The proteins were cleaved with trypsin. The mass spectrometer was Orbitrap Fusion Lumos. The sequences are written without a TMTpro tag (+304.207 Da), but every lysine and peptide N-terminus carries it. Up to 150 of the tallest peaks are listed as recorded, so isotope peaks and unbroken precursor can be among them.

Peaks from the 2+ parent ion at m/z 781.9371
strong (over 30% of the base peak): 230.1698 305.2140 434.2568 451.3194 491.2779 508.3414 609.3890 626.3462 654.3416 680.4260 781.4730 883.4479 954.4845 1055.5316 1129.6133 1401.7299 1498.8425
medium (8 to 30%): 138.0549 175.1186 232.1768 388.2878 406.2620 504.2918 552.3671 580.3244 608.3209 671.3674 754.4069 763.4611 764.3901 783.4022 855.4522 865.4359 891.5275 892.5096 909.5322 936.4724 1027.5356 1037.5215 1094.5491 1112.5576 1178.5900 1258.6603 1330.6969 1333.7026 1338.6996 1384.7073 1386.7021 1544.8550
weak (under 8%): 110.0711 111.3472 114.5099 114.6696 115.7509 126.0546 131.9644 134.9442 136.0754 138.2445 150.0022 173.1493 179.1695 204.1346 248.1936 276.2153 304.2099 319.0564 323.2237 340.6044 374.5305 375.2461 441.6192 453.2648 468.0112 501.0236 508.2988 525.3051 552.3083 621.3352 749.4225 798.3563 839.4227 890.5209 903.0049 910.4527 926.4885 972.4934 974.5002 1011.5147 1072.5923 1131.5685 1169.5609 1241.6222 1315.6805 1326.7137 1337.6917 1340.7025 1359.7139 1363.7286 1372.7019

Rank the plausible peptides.
EGYQTATGK, 99%

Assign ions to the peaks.
451.32  y1+
508.34  y2+
609.39  y3+
680.43  y4+
909.53  y6+
1072.59  y7+
1129.61  y8+
434.26  b1+
491.28  b2+
654.34  b3+
883.45  b5+
954.48  b6+
1055.53  b7+
1112.56  b8+
763.46  y5-H2O+
891.53  y6-H2O+
892.51  y6-NH3+
764.39  b4-H2O+
865.44  b5-H2O+
936.47  b6-H2O+
1037.52  b7-H2O+
1094.55  b8-H2O+
406.26  a1+
626.35  a3+
855.45  a5+
926.49  a6+
1027.54  a7+
136.08  imm. Y
305.21  cleaved tag